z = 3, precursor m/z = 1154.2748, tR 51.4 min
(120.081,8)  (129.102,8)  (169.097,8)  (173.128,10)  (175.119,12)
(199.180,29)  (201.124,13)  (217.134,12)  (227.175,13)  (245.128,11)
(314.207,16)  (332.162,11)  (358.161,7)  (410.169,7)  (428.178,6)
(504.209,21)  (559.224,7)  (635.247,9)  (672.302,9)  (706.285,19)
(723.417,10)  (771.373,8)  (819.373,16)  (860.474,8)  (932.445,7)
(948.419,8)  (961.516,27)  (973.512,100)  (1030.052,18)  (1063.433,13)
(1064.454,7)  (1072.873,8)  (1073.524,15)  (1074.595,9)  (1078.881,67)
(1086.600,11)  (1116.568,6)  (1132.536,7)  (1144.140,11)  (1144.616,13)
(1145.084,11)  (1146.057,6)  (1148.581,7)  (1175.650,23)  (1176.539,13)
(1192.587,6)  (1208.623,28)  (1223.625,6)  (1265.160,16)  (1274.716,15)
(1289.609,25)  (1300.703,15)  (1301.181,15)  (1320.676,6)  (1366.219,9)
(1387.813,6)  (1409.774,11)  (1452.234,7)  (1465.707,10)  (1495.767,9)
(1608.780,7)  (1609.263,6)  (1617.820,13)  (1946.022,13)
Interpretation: IIPFSGDMAIEDLIPNDTMIVTITHSGYIKR
Estimated confidence: 0.90
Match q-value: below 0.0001; Observed mass: 3459.803 Da; Residues the ladder does not order: P3-F4, G6-D7, E11-D12, P15-M19, S26-K30
Annotation:
* 120.081 = Imm-F
* 173.128 = internal VT-CO
* 175.119 = y1
* 199.180 = a2
* 201.124 = internal VT
* 217.134 = internal PF-CO
* 227.175 = b2
* 245.128 = internal PF
* 314.207 = internal IVT
* 332.162 = internal PFS
* 358.161 = internal IED
* 428.178 = internal PNDT
* 504.209 = internal PFSGD
* 635.247 = internal PFSGDM
* 672.302 = internal PNDTMI
* 723.417 = y6
* 860.474 = y7
* 932.445 = b9
* 961.516 = y8
* 973.512 = y17²⁺
* 1030.052 = y18²⁺
* 1074.595 = y9
* 1078.881 = y29³⁺
* 1086.600 = y19²⁺
* 1116.568 = y30³⁺
* 1148.581 = p-NH3³⁺
* 1175.650 = y10
* 1208.623 = y21²⁺
* 1265.160 = y22²⁺
* 1274.716 = y11
* 1289.609 = b12
* 1300.703 = y23²⁺
* 1366.219 = y24²⁺
* 1387.813 = y12
* 1452.234 = y26²⁺
* 1495.767 = y27²⁺
* 1608.780 = y29-H2O²⁺
* 1617.820 = y29²⁺
* 1946.022 = y17

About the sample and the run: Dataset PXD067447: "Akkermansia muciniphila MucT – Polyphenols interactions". The biological source of the sample is Akkermansia muciniphila ATCC BAA-835. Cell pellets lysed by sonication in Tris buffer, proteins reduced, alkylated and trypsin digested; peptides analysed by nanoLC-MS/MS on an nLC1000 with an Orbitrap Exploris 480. Conditions of this sample: strain: MucT (ATCC BAA-835); material: cells; medium: basal medium; treatment: vehicle control; time: 21 h. Enzyme: trypsin. Setup: Orbitrap Exploris 480, HCD.